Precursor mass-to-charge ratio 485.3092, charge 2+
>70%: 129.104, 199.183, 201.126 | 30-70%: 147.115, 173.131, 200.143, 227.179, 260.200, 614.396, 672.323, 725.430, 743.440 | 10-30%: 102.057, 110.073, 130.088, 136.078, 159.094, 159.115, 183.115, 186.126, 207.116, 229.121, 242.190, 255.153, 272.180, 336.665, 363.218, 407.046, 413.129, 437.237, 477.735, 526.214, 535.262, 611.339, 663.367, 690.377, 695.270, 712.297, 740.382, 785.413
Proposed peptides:
1. LIEPLKEK, probability 0.90
Chemical formula: C45H80N10O13 | Theoretical neutral mass: 968.5906 Da | Bonds covered: 3 of 7 | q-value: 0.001 | From protein: AAA family ATPase (KIJ12_01730, A0A9Q3SUD7) | Organism: Leuconostoc gasicomitatum | Neutral mass: 968.604 Da | Residues whose order the peaks leave open: P4-E7
Assigned peaks:
130.088,y1-NH3
147.115,y1
199.183,a2
227.179,b2
363.218,y6-H2O++
614.396,y5
725.430,y6-H2O
743.440,y6

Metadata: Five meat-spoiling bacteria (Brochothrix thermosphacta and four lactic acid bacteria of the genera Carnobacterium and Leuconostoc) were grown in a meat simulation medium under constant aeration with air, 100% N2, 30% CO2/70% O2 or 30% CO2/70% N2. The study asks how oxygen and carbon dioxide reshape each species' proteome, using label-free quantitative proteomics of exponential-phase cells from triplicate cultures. Recorded for this sample: material: bacterial cells; medium: meat simulation medium; time: exponential growth phase. The digest was prepared with trypsin. Spectra were recorded on Q Exactive HF-X using HCD fragmentation.